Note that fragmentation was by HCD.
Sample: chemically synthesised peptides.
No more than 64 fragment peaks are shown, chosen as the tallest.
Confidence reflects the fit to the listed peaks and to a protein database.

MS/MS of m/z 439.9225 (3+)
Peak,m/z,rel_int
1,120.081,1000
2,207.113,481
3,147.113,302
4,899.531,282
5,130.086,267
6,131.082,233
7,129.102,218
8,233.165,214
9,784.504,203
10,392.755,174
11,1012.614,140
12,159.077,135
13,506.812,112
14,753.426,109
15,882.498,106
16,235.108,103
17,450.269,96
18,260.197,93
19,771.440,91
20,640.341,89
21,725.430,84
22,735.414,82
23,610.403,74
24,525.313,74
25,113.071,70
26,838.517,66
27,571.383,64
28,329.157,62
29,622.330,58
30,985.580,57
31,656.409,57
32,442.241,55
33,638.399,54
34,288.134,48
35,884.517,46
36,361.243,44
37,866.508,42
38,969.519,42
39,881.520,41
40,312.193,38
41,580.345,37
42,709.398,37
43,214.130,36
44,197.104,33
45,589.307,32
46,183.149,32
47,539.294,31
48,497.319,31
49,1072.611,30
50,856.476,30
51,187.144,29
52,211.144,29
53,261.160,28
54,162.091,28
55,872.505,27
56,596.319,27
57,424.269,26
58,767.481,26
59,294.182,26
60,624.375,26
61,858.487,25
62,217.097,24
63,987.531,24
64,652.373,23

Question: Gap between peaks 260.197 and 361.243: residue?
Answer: With a residue mass of 101.048, threonine (T) matches the gap of 101.046.

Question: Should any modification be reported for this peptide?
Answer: None.

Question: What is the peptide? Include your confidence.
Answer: ASFLDGRPLTLK
Estimated probability: 99%

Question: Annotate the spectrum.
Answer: 120.081 -> immonium F | 129.102 -> y1-H2O | 130.086 -> y1-NH3 | 131.082 -> a2 | 147.113 -> y1 | 159.077 -> b2 | 183.149 -> int. PL-CO | 207.113 -> int. SF-CO | 211.144 -> int. PL | 214.130 -> int. GR | 217.097 -> int. SF-H2O | 233.165 -> int. FL-CO | 235.108 -> int. SF | 260.197 -> y2 | 261.160 -> int. FL | 288.134 -> b3-H2O | 294.182 -> int. PLT-H2O | 312.193 -> int. PLT | 329.157 -> int. DGR | 361.243 -> y3 | 392.755 -> y7 2+ | 424.269 -> int. GRPL | 442.241 -> int. LDGR | 450.269 -> y8 2+ | 506.812 -> y9 2+ | 571.383 -> y5 | 580.345 -> y10 2+ | 767.481 -> y7-NH3 | 784.504 -> y7 | 881.520 -> y8-H2O | 882.498 -> y8-NH3 | 899.531 -> y8 | 1012.614 -> y9

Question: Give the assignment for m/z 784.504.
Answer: m/z 784.504 is y7: the last 7 residues (GRPLTLK), charge 1+.

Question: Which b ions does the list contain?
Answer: b2.

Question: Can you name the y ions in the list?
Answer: y1, y2, y3, y5, y7, y8, y9 and y10.

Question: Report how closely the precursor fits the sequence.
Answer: By calculation the m/z is 439.9224, which means an error of +0.3 ppm.